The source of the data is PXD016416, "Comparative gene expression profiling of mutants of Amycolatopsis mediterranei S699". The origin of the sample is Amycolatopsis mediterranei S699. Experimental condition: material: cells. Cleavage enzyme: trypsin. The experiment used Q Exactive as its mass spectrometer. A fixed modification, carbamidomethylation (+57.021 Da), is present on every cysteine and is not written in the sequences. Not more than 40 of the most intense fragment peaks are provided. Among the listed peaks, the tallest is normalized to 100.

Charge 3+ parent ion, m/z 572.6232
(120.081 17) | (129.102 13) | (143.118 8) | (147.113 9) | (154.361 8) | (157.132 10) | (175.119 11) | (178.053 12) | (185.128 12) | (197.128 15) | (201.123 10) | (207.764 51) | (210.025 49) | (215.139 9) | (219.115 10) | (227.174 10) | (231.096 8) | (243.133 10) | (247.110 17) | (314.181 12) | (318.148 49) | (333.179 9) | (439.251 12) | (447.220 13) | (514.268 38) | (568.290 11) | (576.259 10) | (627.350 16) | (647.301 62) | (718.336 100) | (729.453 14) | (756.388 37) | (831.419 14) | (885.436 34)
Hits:
- M[+15.9949]VAPVLEEIAAENGEK (0.99)
PTMs: oxidation on M1
Elemental formula: C73H122N18O27S
Explained intensity: 69%
Bonds covered: 12 of 15
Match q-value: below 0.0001
From protein: Thioredoxin (RAM_47965, A0A9R0ULG7)
Peak identities:
* 147.113 = y1
* 333.179 = y3
* 447.220 = y4
* 576.259 = y5
* 647.301 = y6
* 718.336 = y7
* 831.419 = y8
* 247.110 = b2
* 318.148 = b3
* 514.268 = b5
* 627.350 = b6
* 756.388 = b7
* 885.436 = b8
* 129.102 = y1-18
* 219.115 = a2
* 157.132 = internal IA-28
* 185.128 = internal IA
* 197.128 = internal PV
* 215.139 = internal LE-28
* 243.133 = internal LE
* 439.251 = internal PVLE